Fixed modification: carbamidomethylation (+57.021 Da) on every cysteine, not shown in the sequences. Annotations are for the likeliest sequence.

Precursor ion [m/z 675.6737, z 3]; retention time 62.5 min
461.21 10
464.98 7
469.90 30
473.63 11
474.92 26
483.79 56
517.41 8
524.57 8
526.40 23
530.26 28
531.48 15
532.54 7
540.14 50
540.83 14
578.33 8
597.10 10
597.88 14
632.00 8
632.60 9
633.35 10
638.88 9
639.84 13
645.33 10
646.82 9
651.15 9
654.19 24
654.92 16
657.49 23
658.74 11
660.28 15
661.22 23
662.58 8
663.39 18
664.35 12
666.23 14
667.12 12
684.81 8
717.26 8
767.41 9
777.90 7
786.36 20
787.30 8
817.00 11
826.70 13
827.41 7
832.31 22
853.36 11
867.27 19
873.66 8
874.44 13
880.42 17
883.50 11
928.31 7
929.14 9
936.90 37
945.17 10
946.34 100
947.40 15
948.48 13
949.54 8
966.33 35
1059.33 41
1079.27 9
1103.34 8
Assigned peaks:
* 717.26 = y6
* 832.31 = y7 +D
* 946.34 = y8 +N
* 473.63 = y8++
* 1059.33 = y9 +I
* 530.26 = y9++
* 826.70 = y14++
* 883.50 = y15++ +I
* 853.36 = b8
* 966.33 = b9 +I
* 483.79 = b9++
* 540.14 = b10++ +I
* 597.10 = b11++ +N
* 654.92 = b12++ +D
* 880.42 = b16++
* 936.90 = b17++ +I
* 947.40 = y8 iso1
Interpretation: GAMITHQNIINDCSGFIK[+6.0201]
Probability: 0.99
Competing matches: -
Modified residues: a heavy SILAC label on K18
Molecular formula: C80[13C]6H139N25O27S2
Calculated mass: 2023.9915 Da
Cleavages seen: 9 of 17
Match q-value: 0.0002
Protein: Long-chain-fatty-acid--CoA ligase 1 (Acsl1, P41216)
Position in protein: 286-303
Neutral mass: 2023.999 Da
Residues the ladder does not order: G1-M3, T5-N8, C13-F16

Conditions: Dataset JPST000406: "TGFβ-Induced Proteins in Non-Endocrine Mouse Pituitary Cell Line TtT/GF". The specimen is from Mus musculus. Conditions of this sample: strain: TtT/GF; material: cultured cells; silac mix: vehicle (light) and SB431542 TGFβ receptor I inhibitor (heavy); fraction: fraction 15. Digestion enzyme: trypsin. Instrument: LTQ Orbitrap. The fragment scans are low resolution (about ±0.5 m/z).